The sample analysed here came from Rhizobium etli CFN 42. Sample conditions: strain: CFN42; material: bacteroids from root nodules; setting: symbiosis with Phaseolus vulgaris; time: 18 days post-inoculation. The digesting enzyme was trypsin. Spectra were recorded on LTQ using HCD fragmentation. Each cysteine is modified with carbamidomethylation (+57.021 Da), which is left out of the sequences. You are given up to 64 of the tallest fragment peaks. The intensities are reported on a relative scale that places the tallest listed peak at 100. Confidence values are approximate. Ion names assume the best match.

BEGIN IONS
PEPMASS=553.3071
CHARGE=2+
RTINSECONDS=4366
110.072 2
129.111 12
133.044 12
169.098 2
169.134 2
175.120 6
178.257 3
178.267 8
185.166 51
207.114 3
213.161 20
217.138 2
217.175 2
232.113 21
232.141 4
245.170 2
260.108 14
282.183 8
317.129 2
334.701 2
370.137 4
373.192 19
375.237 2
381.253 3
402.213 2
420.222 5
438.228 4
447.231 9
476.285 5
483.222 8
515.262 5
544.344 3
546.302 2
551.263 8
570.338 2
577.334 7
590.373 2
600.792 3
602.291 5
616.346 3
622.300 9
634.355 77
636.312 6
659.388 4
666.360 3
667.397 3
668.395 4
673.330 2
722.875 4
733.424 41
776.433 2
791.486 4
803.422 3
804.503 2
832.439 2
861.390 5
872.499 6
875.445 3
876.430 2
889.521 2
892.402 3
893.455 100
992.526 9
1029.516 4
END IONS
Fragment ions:
  133.044 C(cam) immonium
  175.120 y1
  185.166 a2
  213.161 b2
  232.113 internal VC-CO
  260.108 internal VC
  317.129 internal CVG
  373.192 b3
  375.237 y3
  438.228 y8-H2O++
  447.231 y8++
  476.285 y4
  577.334 y5
  616.346 y6-H2O
  634.355 y6
  733.424 y7
  875.445 y8-H2O
  876.430 y8-NH3
  893.455 y8
  992.526 y9
Rank 1: IVCVGTTSLR (0.99)
Modified residues: only the fixed ones
Elemental formula: C46H84N14O15S
Calculated mass: 1104.5961 Da
Share of listed intensity explained: 71%
Cleavages seen: 8 of 9
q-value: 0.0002
Protein match: S-adenosylmethionine:tRNA ribosyltransferase-isomerase (queA, Q2K8D6)
Precursor neutral mass: 1104.600 Da
Order taken from the database: S8-L9